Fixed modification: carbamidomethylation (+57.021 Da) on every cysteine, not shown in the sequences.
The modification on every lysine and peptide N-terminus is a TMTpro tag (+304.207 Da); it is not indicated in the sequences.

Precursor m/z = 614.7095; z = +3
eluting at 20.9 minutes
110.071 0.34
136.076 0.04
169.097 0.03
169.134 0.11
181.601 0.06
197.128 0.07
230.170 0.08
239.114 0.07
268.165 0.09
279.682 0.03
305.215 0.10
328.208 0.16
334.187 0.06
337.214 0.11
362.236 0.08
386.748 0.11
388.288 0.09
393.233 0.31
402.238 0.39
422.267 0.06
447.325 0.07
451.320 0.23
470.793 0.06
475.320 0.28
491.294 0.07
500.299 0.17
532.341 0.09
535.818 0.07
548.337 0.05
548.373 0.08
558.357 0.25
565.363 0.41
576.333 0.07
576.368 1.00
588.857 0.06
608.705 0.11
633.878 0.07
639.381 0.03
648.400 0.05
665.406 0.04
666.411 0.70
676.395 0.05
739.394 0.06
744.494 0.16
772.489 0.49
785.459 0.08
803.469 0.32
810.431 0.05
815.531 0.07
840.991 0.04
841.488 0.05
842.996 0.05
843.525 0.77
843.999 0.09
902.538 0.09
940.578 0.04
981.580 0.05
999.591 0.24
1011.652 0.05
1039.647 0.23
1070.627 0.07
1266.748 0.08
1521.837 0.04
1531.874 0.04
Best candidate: GLTPVAPVHTNK, probability 0.99
Modifications: only the fixed ones
Monoisotopic mass: 1841.1020 Da
Explained intensity: 85%
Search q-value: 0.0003
Source protein: Putative divalent cation/proton antiporter TMEM165 (Tmem165, P52875)
Protein's organism: Mus musculus
Interpreted peaks:
110.071 0.34 <imm. H>
136.076 0.04 <?>
169.097 0.03 <internal AP>
169.134 0.11 <internal PV-28>
181.601 0.06 <?>
197.128 0.07 <internal PV>
230.170 0.08 <?>
239.114 0.07 <internal HT>
268.165 0.09 <internal PVA>
279.682 0.03 <?>
305.215 0.10 <tag ion>
328.208 0.16 <?>
334.187 0.06 <internal PVH>
337.214 0.11 <?>
362.236 0.08 <b1>
386.748 0.11 <?>
388.288 0.09 <?>
393.233 0.31 <y4-18^2>
402.238 0.39 <y4^2>
422.267 0.06 <?>
447.325 0.07 <a2>
451.320 0.23 <y1>
470.793 0.06 <?>
475.320 0.28 <b2>
491.294 0.07 <y6-18^2>
500.299 0.17 <y6^2>
532.341 0.09 <?>
535.818 0.07 <y7^2>
548.337 0.05 <y2-17>
548.373 0.08 <a3>
558.357 0.25 <b3-18>
565.363 0.41 <y2>
576.333 0.07 <?>
576.368 1.00 <b3>
588.857 0.06 <b9^2>
608.705 0.11 <precursor-18^3>
633.878 0.07 <y9^2>
639.381 0.03 <b10^2>
648.400 0.05 <y3-18>
665.406 0.04 <?>
666.411 0.70 <y3>
676.395 0.05 <?>
739.394 0.06 <?>
744.494 0.16 <a5>
772.489 0.49 <b5>
785.459 0.08 <y4-18>
803.469 0.32 <y4>
810.431 0.05 <?>
815.531 0.07 <a6>
840.991 0.04 <?>
841.488 0.05 <?>
842.996 0.05 <?>
843.525 0.77 <b6>
843.999 0.09 <?>
902.538 0.09 <y5>
940.578 0.04 <b7>
981.580 0.05 <y6-18>
999.591 0.24 <y6>
1011.652 0.05 <a8>
1039.647 0.23 <b8>
1070.627 0.07 <y7>
1266.748 0.08 <y9>
1521.837 0.04 <?>
1531.874 0.04 <?>

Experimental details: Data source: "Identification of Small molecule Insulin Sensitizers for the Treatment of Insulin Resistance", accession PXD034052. Derived from Mus musculus. Conditions of this sample: multiplex: pooled TMTpro-16plex channels of mixed experimental conditions. enzyme=trypsin. Which instrument and fragmentation? Orbitrap Eclipse and HCD.